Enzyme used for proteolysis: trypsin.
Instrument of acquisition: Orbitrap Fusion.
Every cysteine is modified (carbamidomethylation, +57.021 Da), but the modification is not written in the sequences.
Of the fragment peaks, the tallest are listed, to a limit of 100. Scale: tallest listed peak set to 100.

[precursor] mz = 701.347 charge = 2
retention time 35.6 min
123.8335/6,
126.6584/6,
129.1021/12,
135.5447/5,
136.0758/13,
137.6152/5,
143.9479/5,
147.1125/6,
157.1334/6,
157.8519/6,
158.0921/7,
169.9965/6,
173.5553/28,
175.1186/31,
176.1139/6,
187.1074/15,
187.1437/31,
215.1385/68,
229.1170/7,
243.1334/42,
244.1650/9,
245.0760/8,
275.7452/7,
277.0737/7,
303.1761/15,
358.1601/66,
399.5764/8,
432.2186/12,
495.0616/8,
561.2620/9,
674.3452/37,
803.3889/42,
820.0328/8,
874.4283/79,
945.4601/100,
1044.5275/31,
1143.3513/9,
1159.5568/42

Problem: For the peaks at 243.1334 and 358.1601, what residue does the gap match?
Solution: Here the gap is 115.0267, a match for aspartate (D) with its residue mass of 115.0269.

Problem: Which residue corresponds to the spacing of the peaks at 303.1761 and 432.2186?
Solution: Difference 129.0425, in line with glutamate (E) (residue mass 129.0426).

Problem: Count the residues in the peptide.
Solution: The peptide has 12 residues.

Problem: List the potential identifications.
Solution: LEDVAAELEEQR
How sure: 0.99

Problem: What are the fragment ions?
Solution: y1-17 = 158.0921, y1 = 175.1186, a2 = 215.1385, b2 = 243.1334, int ED = 245.0760, y2 = 303.1761, b3 = 358.1601, y3 = 432.2186, y4 = 561.2620, y5 = 674.3452, y6 = 803.3889, y7 = 874.4283, y8 = 945.4601, y9 = 1044.5275, y10 = 1159.5568